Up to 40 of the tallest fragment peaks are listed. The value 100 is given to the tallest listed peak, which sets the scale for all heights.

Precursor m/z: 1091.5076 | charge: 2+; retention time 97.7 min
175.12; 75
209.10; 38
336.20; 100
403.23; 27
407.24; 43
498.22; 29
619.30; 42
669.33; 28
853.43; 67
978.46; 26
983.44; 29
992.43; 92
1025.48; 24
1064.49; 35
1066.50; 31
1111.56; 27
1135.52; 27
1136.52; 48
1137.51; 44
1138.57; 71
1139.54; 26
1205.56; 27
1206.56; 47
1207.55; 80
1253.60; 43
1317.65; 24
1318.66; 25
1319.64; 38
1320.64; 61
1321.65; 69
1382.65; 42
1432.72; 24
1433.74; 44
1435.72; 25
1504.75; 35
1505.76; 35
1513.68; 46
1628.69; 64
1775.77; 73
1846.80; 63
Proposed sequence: VVHAFDMEDLGDK(cam)AVYC(cam)R
Posterior probability: 70%
Observed mass: 2181.001 Da
Interpreted peaks:
175.12 → y1
209.10 → internal-HA
336.20 → b3
407.24 → b4
498.22 → y3
669.33 → b6
853.43 → y6
983.44 → y16-H2O^2
992.43 → y16^2
1025.48 → y8
1138.57 → y9
1253.60 → y10
1382.65 → y11
1513.68 → y12
1628.69 → y13
1775.77 → y14
1846.80 → y15

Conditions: The analysed material came from Mus musculus. The digestion used trypsin. These are HCD spectra acquired on Q Exactive Plus.